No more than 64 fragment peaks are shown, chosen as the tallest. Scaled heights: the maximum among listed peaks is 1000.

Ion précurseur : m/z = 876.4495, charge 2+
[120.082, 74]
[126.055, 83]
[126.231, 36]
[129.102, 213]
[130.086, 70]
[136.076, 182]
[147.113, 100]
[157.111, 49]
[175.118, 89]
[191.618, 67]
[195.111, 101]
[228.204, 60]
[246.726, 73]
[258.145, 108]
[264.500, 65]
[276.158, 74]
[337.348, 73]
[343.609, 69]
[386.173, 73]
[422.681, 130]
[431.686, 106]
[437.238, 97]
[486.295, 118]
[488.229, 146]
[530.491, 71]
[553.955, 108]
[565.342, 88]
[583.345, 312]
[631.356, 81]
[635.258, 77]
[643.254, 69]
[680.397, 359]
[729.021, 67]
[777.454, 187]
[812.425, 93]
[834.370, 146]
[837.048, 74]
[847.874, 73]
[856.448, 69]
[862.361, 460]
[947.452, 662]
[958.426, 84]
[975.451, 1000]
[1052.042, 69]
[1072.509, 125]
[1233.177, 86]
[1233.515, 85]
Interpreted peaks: y1 147.113; y2 276.158; y4 486.295; y5 583.345; y6 680.397; y7 777.454; b7 862.361; b7++ 431.686; b8 975.451; b8++ 488.229; b9 1072.509; y1-H2O 129.102; y1-NH3 130.086; y2-H2O 258.145; y5-H2O 565.342; b7-H2O++ 422.681; b8-NH3 958.426; a7 834.370; a8 947.452; internal PP 195.111; internal PPLE 437.238
Likeliest peptide: RQVC(+57.02)C(+57.02)SALPPPPLEK
How sure: 99%
Other contenders: none close
Modifications: carbamidomethylation on C4 and carbamidomethylation on C5
Precursor neutral mass: 1750.884 Da

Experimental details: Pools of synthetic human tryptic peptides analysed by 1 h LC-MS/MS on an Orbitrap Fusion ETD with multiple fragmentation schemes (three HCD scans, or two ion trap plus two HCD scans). Conditions of this sample: run type: standard. Fragmentation | HCD. No biological sample was used; the peptides were synthesised.